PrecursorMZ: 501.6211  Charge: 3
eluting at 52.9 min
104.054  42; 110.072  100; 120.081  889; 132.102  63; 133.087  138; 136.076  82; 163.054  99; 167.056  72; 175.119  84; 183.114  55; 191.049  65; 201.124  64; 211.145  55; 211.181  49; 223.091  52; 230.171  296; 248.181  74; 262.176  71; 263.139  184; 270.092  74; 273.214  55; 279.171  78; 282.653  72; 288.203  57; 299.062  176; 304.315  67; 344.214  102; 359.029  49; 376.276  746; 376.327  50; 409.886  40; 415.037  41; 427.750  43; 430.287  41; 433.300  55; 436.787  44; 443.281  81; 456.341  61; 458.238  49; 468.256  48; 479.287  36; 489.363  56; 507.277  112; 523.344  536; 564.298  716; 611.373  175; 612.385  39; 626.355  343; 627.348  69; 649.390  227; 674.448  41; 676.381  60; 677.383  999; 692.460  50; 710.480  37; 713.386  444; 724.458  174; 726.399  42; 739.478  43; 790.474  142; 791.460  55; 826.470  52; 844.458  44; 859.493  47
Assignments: 120.081 imm. F, 136.076 imm. Y, 163.054 int(SC-CO), 183.114 int(LS-H2O), 191.049 int(SC), 201.124 int(LS), 230.171 tag ion, 262.176 y2++, 344.214 b1, 376.276 y1, 479.287 a2, 507.277 b2, 523.344 y2, 564.298 b3, 626.355 y3, 649.390 a4, 677.383 b4, 713.386 y4, 790.474 b5, 826.470 y5, 859.493 b6-H2O
Candidate: (tmt)-NYGLLSCFK(tmt)
How sure: 99%
Not ruled out: none
Modifications: a TMT 6/10/11-plex tag on the N-terminus and a TMT 6/10/11-plex tag on K9
Formula: C64[13C]8H113N13[15N]2O17S
Calculated mass: 1501.8369 Da
Precursor mass error: +3.1 ppm
Cleavages seen: 8 of 8
Source protein: Somatotropin (Gh1, P01244)
Location: 183-191
Residues whose order the peaks leave open: none

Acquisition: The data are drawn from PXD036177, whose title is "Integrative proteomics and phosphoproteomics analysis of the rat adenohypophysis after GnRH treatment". The specimen is from Rattus norvegicus. Recorded for this sample: material: adenohypophysis; multiplexed conditions: negative control and GnRH (gonadorelin) treated. Digestion was done with trypsin. Instrument: Q Exactive HF, HCD.